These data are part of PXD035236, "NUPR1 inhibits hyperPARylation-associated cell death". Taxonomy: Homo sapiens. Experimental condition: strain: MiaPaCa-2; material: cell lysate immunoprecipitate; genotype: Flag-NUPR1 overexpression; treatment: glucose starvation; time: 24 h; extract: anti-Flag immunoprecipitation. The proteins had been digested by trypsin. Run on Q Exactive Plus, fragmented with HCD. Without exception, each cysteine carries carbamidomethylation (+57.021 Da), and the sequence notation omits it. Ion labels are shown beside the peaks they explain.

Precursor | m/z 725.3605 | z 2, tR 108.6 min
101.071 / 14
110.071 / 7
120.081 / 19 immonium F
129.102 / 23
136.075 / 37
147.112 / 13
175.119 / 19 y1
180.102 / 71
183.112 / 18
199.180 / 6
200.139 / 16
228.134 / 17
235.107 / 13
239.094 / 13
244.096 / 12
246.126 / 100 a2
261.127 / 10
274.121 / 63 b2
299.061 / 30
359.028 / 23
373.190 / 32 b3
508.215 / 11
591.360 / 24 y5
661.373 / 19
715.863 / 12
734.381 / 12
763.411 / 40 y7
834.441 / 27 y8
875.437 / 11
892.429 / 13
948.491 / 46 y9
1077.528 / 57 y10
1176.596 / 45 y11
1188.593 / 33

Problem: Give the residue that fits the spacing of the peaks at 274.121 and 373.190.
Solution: Between the peaks lies a gap of 99.069, matching valine (V), for which the residue mass is 99.068.

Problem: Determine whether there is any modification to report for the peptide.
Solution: Nope.

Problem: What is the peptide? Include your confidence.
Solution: CLVENAGDVAFVR
Match confidence: 99%

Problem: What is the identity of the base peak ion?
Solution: The peak at m/z 246.126 is the ion a2, which here means the first 2 residues (CL), charge 1+, minus CO.

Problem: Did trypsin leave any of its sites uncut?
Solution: Missed cleavages: none.

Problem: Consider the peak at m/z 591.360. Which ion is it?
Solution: The peak at m/z 591.360 is the ion y5, which here means the last 5 residues (VAFVR), charge 1+.